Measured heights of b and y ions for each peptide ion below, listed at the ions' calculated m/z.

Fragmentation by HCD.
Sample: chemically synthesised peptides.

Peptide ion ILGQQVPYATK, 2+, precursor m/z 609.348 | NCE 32
147.11;10 <y1> | 227.18;28 <b2> | 248.16;17 <y2> | 284.20;5 <b3> | 290.16;2 <y5^2> | 319.20;13 <y3> |
412.26;2 <b4> | 467.75;2 <y8^2> | 540.31;2 <b5> | 552.81;2 <y10^2> | 579.31;100 <y5> | 639.38;3 <b6> |
678.38;20 <y6> | 806.44;10 <y7> | 899.50;1 <b8> | 934.50;2 <y8> | 991.52;39 <y9> | 1104.60;6 <y10>

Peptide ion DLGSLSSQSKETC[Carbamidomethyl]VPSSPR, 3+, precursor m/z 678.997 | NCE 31
175.12;10 <y1> | 229.12;26 <b2> | 272.15;12 <y5^2> | 286.14;17 <b3> | 359.20;4 <y3> | 373.17;12 <b4> |
446.24;7 <y4> | 502.26;3 <b10^2> | 543.29;100 <y5> | 580.79;7 <y10^2> | 617.30;5 <b12^2> | 624.31;6 <y11^2> |
642.36;13 <y6> | 660.32;5 <b7> | 688.34;7 <y12^2> | 697.32;3 <b13^2> | 731.85;14 <y13^2> | 775.37;40 <y14^2> |
788.38;6 <b8> | 802.39;13 <y7> | 831.91;20 <y15^2> | 875.41;18 <b9> | 875.43;18 <y16^2> | 903.44;19 <y8> |
903.94;66 <y17^2> | 960.48;21 <y18^2> | 1032.48;14 <y9> | 1160.57;4 <y10> | 1247.60;10 <y11>

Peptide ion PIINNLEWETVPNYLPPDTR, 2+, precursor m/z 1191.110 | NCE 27
175.12;2 <y1> | 211.14;9 <b2> | 276.17;20 <y2> | 324.23;4 <b3> | 391.19;1 <y3> | 438.27;5 <b4> |
488.25;6 <y4> | 552.31;6 <b5> | 585.30;100 <y5> | 586.31;25 <y10^2> | 665.40;8 <b6> | 698.38;9 <y6> |
794.44;13 <b7> | 980.52;5 <b8> | 1072.54;71 <y9> | 1109.56;9 <b9> | 1171.61;6 <y10> | 1210.61;6 <b10> |
1272.66;11 <y11> | 1309.68;6 <b11> | 1401.70;10 <y12> | 1587.78;10 <y13> | 1716.82;6 <y14> | 1796.92;2 <b15>

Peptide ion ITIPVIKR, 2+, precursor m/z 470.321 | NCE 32
175.12;11 <y1> | 215.14;20 <b2> | 258.19;1 <y4^2> | 303.21;1 <y2> | 306.71;36 <y5^2> | 363.26;7 <y6^2> |
413.78;1 <y7^2> | 416.30;6 <y3> | 515.37;5 <y4> | 612.42;100 <y5> | 725.50;15 <y6> | 826.55;12 <y7>

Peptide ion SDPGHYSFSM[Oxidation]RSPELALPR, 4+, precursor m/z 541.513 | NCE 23
203.07;20 <b2> | 272.17;5 <y2> | 385.26;4 <y3> | 456.29;8 <y4> | 569.38;3 <y5> | 593.32;1 <y10^2> |
602.97;6 <y15^3> | 621.98;1 <y16^3> | 636.84;7 <y11^2> | 654.33;100 <y17^3> | 692.67;2 <y18^3> | 710.37;1 <y12^2> |
753.89;1 <y13^2> | 797.83;5 <b14^2> | 835.42;1 <y14^2> | 854.38;1 <b15^2> | 889.89;1 <b16^2>

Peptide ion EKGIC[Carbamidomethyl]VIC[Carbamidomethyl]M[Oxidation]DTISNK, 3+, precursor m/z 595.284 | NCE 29
147.11;39 <y1> | 258.14;11 <b2> | 261.16;15 <y2> | 348.19;46 <y3> | 461.27;17 <y4> | 492.71;69 <y8^2> |
549.25;16 <y9^2> | 588.28;21 <b5> | 677.35;60 <y6> | 687.35;96 <b6> | 800.43;18 <b7> | 824.38;59 <y7> |
960.46;11 <b8> | 984.41;100 <y8> | 1097.50;19 <y9>

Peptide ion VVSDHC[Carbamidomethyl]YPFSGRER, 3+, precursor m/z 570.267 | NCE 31
175.12;5 <y1> | 199.14;12 <b2> | 286.18;1 <b3> | 302.66;1 <y5^2> | 401.20;1 <b4> | 424.72;3 <y7^2> |
506.25;5 <y8^2> | 538.26;2 <b5> | 586.27;17 <y9^2> | 654.80;41 <y10^2> | 712.31;10 <y11^2> | 755.83;100 <y12^2> |
805.36;14 <y13^2> | 848.44;3 <y7> | 861.36;1 <b7> | 1011.50;1 <y8> | 1171.53;1 <y9>

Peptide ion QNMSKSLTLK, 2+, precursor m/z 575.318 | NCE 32
147.11;100 <y1> | 243.11;33 <b2> | 260.20;38 <y2> | 361.24;17 <y3> | 374.15;10 <b3> | 454.27;11 <y8^2> |
474.33;9 <y4> | 502.27;7 <b9^2> | 511.29;9 <y9^2> | 561.36;37 <y5> | 589.28;8 <b5> | 689.46;22 <y6> |
776.49;40 <y7> | 907.53;30 <y8> | 1003.52;16 <b9>

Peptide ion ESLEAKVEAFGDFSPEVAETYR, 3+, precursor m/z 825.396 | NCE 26
175.12;2 <y1> | 217.08;3 <b2> | 330.17;1 <b3> | 338.18;2 <y2> | 439.23;6 <y3> | 459.21;2 <b4> |
479.25;1 <b9^2> | 482.74;70 <y8^2> | 526.26;13 <y9^2> | 530.25;2 <b5> | 552.78;2 <b10^2> | 568.27;8 <y4> |
599.79;1 <y10^2> | 638.81;14 <b12^2> | 639.31;29 <y5> | 658.34;1 <b6> | 685.81;1 <y12^2> | 712.34;3 <b13^2> |
738.38;16 <y6> | 755.86;6 <b14^2> | 757.41;3 <b7> | 804.38;1 <b15^2> | 867.42;10 <y7> | 886.45;6 <b8> |
957.49;8 <b9> | 964.47;100 <y8> | 972.97;1 <y17^2> | 1008.49;3 <y18^2> | 1051.51;28 <y9> | 1073.01;2 <y19^2> |
1104.56;5 <b10> | 1129.55;2 <y20^2> | 1161.58;3 <b11> | 1198.57;5 <y10> | 1276.61;19 <b12> | 1313.60;3 <y11> |
1370.62;4 <y12> | 1423.67;3 <b13> | 1510.71;9 <b14>

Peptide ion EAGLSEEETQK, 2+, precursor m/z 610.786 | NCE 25
147.11;7 <y1> | 201.09;10 <b2> | 258.11;16 <b3> | 275.17;4 <y2> | 371.19;6 <b4> | 376.22;8 <y3> |
425.69;4 <y7^2> | 458.22;3 <b5> | 482.24;4 <y8^2> | 505.26;9 <y4> | 510.75;5 <y9^2> | 546.26;5 <y10^2> |
587.27;1 <b6> | 634.30;19 <y5> | 716.31;1 <b7> | 763.35;27 <y6> | 850.38;100 <y7> | 963.46;5 <y8> |
1020.48;25 <y9> | 1091.52;1 <y10>

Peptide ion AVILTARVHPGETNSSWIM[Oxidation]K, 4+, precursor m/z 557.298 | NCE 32
147.11;91 <y1> | 171.11;100 <b2> | 284.20;11 <b3> | 294.15;90 <y2> | 297.16;18 <y4^2> | 384.19;12 <y6^2> |
407.23;70 <y3> | 553.28;14 <y14^3> | 593.31;84 <y4> | 610.64;30 <y16^3> | 622.86;29 <b12^2> | 633.30;62 <y11^2> |
648.33;39 <y17^3> | 673.38;20 <b13^2> | 680.34;85 <y5> | 686.03;24 <y18^3> | 730.40;66 <b14^2> | 767.38;27 <y6> |
773.92;18 <b15^2> | 881.42;11 <y7> | 915.45;30 <y16^2> | 961.59;76 <b9> | 982.47;10 <y8>

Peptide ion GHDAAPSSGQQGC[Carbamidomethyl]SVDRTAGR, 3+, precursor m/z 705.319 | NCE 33
195.09;29 <b2> | 280.67;11 <y5^2> | 310.11;19 <b3> | 381.15;14 <b4> | 452.19;35 <b5> | 560.33;5 <y5> |
783.36;6 <y15^2> | 831.88;100 <y16^2> | 867.40;26 <y17^2> | 902.92;38 <y18^2> | 960.43;48 <y19^2>

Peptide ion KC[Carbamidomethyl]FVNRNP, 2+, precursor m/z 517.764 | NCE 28
116.07;41 <y1> | 289.13;15 <b2> | 403.21;13 <b6^2> | 453.72;10 <y7^2> | 460.23;50 <b7^2> | 500.26;33 <y4> |
746.39;78 <y6> | 906.43;100 <y7>